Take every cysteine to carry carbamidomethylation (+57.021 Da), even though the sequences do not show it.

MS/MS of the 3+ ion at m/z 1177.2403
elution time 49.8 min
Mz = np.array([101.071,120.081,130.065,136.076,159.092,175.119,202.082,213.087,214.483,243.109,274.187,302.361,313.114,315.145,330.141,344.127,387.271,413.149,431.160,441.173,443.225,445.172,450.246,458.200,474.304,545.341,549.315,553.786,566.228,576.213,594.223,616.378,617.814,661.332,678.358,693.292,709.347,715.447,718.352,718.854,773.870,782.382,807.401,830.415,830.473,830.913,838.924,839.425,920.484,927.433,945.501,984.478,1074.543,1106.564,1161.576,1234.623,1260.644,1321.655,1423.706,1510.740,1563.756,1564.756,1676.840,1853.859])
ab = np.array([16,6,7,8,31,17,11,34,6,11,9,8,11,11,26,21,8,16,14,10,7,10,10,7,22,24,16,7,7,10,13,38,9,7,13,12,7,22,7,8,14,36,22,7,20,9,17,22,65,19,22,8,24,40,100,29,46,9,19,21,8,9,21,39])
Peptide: AAGIHVEELWQSNQLPDMSYVSEDDVAASLVR, near certain, 99%
Modifications: none
Molecular formula: C153H237N41O53S
Precursor error: +4.5 ppm
Share of listed intensity explained: 92%
Bonds covered: 25 of 31
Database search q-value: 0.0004
Protein match: Succinate dehydrogenase flavoprotein subunit (sdhA, A0AAN5KTJ4)
Location: 413-444
Precursor neutral mass: 3528.699 Da
Residues the ladder does not order: A1-H5, P16-M18
Peak annotations: 101.071 = Q immonium, 136.076 = Y immonium, 159.092 = W immonium, 175.119 = y1, 202.082 = internal SN, 213.087 = internal PD, 243.109 = internal NQ, 274.187 = y2, 315.145 = internal WQ, 330.141 = internal QSN, 344.127 = internal PDM, 387.271 = y3, 431.160 = internal PDMS, 443.225 = internal SNQL, 450.246 = b5, 458.200 = internal QSNQ, 474.304 = y4, 545.341 = y5, 549.315 = b6, 553.786 = b10(2+), 594.223 = internal PDMSY, 616.378 = y6, 617.814 = b11(2+), 661.332 = b12(2+), 678.358 = b7, 693.292 = internal PDMSYV, 709.347 = b13-H2O(2+), 715.447 = y7, 718.352 = b13(2+), 718.854 = b13(2+) isotope, 773.870 = b14-NH3(2+), 782.382 = b14(2+), 807.401 = b8, 830.415 = b15-NH3(2+), 830.473 = y8, 830.913 = b15-NH3(2+) isotope, 838.924 = b15(2+), 839.425 = b15(2+) isotope, 920.484 = b9, 927.433 = y17(2+), 945.501 = y9, 1074.543 = y10, 1106.564 = b10, 1161.576 = y11, 1234.623 = b11, 1260.644 = y12, 1321.655 = b12, 1423.706 = y13, 1510.740 = y14, 1563.756 = b14, 1564.756 = b14 isotope, 1676.840 = b15, 1853.859 = y17

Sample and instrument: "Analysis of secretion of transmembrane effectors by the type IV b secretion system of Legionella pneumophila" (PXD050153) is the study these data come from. The sample is from Legionella pneumophila. Sucrose gradient membrane fractionation into 12 fractions, optional 8 M urea extraction, SDS-PAGE, in-gel trypsin/chymotrypsin digestion; Easy-nLC 1200 reversed phase 57 or 87 min gradient, Q Exactive HF data-dependent HCD. Protease used: trypsin. The experiment used HCD for fragmentation.